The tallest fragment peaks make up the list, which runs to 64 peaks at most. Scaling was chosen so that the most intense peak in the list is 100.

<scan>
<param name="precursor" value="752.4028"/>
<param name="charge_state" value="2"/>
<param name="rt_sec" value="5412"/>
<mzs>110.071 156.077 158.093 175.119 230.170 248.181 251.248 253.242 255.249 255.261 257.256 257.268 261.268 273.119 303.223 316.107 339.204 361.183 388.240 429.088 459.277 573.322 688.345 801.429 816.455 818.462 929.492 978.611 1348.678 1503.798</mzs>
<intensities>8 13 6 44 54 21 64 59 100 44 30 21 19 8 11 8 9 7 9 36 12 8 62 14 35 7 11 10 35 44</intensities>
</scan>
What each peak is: 175.119 is y1 | 361.183 is y3 | 816.455 is y7 | 388.240 is b2 | 459.277 is b3 | 573.322 is b4 | 688.345 is b5 | 801.429 is b6 | 929.492 is b7 | 158.093 is y1-NH3 | 273.119 is y2-NH3 | 303.223 is a1 | 1503.798 is p | 230.170 is cleaved tag
Match: [TMT6plex]-TGANDLQTLADR (secure)
Modifications: a TMT 6/10/11-plex tag on the N-terminus; Formula: C59[13C]4H107N18[15N]O23; Monoisotopic mass: 1502.7892 Da; Precursor mass error: +1.2 ppm; Observed mass: 1502.791 Da; Stretches of unproven order: T1-G2, T8-L9, A10-D11

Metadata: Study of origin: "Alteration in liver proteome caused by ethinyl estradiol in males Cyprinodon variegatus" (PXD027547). Taxon: Cyprinodon variegatus. The peptides come from proteins digested with trypsin. For these measurements the instrument was LTQ Orbitrap Elite.